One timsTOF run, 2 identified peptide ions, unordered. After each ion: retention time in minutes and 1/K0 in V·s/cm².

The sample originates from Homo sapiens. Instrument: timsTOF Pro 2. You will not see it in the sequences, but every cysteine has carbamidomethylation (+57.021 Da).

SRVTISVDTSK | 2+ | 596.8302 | 15.6 min | 1.044
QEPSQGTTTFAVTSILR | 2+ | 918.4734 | 35.7 min | 1.242